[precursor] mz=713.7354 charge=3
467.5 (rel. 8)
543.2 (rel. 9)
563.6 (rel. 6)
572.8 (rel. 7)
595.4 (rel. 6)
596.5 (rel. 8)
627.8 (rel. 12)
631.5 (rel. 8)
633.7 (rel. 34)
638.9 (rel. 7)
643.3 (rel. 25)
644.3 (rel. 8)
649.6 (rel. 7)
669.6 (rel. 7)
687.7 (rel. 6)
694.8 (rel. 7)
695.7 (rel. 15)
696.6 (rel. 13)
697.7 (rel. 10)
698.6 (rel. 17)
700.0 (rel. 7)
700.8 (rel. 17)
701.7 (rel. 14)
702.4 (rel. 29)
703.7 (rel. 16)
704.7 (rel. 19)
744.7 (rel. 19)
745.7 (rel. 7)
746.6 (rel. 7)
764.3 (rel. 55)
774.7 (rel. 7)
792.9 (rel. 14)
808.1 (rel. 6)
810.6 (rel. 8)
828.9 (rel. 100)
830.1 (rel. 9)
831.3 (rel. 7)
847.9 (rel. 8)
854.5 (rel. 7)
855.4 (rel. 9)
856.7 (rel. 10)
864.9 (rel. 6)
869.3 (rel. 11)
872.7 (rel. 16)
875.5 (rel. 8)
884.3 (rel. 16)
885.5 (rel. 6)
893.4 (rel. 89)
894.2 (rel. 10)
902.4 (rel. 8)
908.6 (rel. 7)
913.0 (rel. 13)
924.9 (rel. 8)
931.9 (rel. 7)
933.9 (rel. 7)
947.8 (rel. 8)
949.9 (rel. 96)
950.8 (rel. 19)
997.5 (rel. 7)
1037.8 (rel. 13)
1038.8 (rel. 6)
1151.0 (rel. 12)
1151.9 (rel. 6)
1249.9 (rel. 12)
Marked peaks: 631.5 = y5 | 872.7 = y7 | 543.2 = y9(2+) | 643.3 = y11(2+) | 764.3 = y13(2+) | 828.9 = y14(2+) | 893.4 = y15(2+) | 949.9 = y16(2+) | 633.7 = y16(3+) | 855.4 = b7 | 854.5 = y7-H2O | 810.6 = b14-H2O(2+) | 698.6 = b12(2+) or y12-H2O(2+)
First choice: QLLEELEAELVKLEQNLK - 99%
Modifications: none
Precursor error: +0.4 ppm
Intensity explained: 48%
Precursor neutral mass: 2138.184 Da
Order not shown by the fragments: Q1-L2, L6-E7, A8-E9, L10-V11, K12-L13, E14-K18

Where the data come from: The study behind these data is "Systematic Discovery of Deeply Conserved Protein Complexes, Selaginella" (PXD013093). organism=Selaginella moellendorffii. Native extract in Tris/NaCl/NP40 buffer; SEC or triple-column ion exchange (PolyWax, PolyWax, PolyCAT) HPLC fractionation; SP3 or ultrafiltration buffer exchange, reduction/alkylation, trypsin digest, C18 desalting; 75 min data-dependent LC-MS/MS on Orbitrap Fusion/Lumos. Experimental condition: run type: fraction series; material: green tissue; extract: native protein extract, size exclusion chromatography; fraction: SEC fraction 26. Cleaved with trypsin. The peptides were measured on Orbitrap Fusion Lumos. MS2 resolution: low (0.5 m/z tolerance).